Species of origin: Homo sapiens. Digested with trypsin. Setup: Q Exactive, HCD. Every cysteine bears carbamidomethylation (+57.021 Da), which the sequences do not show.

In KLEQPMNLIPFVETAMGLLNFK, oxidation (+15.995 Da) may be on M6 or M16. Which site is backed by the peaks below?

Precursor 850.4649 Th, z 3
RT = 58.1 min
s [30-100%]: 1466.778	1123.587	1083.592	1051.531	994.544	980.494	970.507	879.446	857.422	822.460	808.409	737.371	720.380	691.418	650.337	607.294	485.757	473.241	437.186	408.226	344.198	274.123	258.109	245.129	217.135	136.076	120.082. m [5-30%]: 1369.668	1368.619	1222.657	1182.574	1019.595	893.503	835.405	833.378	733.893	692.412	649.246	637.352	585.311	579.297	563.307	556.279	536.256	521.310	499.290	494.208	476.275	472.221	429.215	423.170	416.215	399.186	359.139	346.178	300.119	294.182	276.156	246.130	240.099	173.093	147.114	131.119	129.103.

b8 at 970.507, b9 at 1083.592 and y13 at 1466.778 will fit M6 but will not fit M16. The answer is M6, corresponding to KLEQPM[+15.9949]NLIPFVETAMGLLNFK.

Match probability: 0.99
Annotation: 147.114 (y1), 294.182 (y2), 408.226 (y3), 521.310 (y4), 691.418 (y6), 822.460 (y7), 893.503 (y8), 994.544 (y9), 1123.587 (y10), 1222.657 (y11), 1466.778 (y13), 733.893 (y13²⁺), 499.290 (b4), 857.422 (b7), 429.215 (b7²⁺), 970.507 (b8), 485.757 (b8²⁺), 1083.592 (b9), 129.103 (y1-H2O), 1019.595 (b9-CH4SO), 344.198 (internal PFV), 359.139 (internal PM[+15.9949]N), 473.241 (internal PFVE), 585.311 (internal PM[+15.9949]NLI), 120.082 (F immonium)
Probably mixed in: LCYVALDFEQEMATAASSSSLEK, charge 3, m/z 850.74; its peaks: 274.123 (b2), 276.156 (y2), 437.186 (b3), 476.275 (y4), 536.256 (b4), 563.307 (y5), 607.294 (b5), 650.337 (y6), 720.380 (b6), 737.371 (y7), 808.409 (y8), 835.405 (b7), 879.446 (y9), 980.494 (y10), 1051.531 (y11), 1182.574 (y12), 1368.619 (b11)